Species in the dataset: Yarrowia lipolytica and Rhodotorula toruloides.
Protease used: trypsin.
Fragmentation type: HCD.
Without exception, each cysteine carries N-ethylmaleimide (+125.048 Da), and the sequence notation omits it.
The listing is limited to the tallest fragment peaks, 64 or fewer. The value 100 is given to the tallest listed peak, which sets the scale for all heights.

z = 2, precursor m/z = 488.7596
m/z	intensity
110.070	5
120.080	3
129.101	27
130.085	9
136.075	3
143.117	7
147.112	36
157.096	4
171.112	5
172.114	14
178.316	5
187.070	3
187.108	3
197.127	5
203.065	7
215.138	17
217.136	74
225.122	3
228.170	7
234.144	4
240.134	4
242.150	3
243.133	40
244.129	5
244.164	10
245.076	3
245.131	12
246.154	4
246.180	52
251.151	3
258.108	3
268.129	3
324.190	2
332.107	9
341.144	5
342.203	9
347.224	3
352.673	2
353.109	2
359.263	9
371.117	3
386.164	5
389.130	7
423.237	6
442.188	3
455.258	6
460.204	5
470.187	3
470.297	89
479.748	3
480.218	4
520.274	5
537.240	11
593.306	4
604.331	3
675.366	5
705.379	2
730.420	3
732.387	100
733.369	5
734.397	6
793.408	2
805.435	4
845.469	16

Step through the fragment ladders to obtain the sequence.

The precursor's neutral mass is 975.505 Da, given m/z 488.7596 and charge 2+.

Reading the y ions from the C-terminus, with water plus a proton (19.018) as the start:
y1 147.112: +128.094 = K
y2 234.144: +87.032 = S
y3 347.224: +113.080 = L/I
y5 604.331: +257.107 = maybe A + W, or E + Q; order not shown
y6 675.366: +71.035 = A
y7 732.387: +57.021 = G
y8 845.469: +113.082 = L/I
End of the y ladder to MH+: 131.04 = M

From these steps alone: MLGA[257.107 Da]LSK. L = Leu or Ile.

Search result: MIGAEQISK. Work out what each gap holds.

EQ accounts for the 257.107 gap (calc. 257.101).
The whole peptide comes to 975.506 Da, against 975.505 measured.

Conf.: very strong, 99%
Matched peaks:
| m/z | ion |
|---|---|
| 147.11 | y1 |
| 234.14 | y2 |
| 347.22 | y3 |
| 604.33 | y5 |
| 675.37 | y6 |
| 732.39 | y7 |
| 845.47 | y8 |
| 423.24 | y8^2 |
| 245.13 | b2 |
| 129.10 | y1-H2O |
| 130.09 | y1-NH3 |
| 217.14 | a2 |
| 479.75 | precursor-H2O^2 |
| 242.15 | internal-IGA |
| 258.11 | internal-GAE |
| 386.16 | internal-GAEQ |